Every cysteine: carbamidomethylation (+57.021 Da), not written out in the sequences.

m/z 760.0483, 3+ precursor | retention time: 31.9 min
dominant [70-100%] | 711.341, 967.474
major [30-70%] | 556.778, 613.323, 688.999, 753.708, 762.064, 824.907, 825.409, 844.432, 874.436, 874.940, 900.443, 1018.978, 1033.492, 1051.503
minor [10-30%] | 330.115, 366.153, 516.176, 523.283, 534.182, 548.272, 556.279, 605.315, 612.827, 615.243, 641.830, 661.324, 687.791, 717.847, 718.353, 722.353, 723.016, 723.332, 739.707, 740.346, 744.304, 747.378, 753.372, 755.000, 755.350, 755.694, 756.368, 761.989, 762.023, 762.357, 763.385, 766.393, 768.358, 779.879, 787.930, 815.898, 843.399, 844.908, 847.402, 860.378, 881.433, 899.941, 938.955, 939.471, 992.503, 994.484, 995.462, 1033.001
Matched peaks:
- y7, 747.378
- y8, 844.432
- y11^2, 641.830
- y17^2, 1018.978
- y18^3, 722.353
- b11^2, 717.847
- b14-H2O^2, 843.399
- b11^2+i, 718.353
Best match: LKDNNYTFYFKPGDVVTEK, probability 60%
Observed mass: 2277.123 Da

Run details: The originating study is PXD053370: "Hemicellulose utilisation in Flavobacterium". Sample source (organism): Flavobacterium sp. F52. Sample conditions: strain: DSM2064 (UW101); material: whole cells; medium: minimal A medium with glucose. Protease used: trypsin. The measurements were made on Orbitrap Fusion.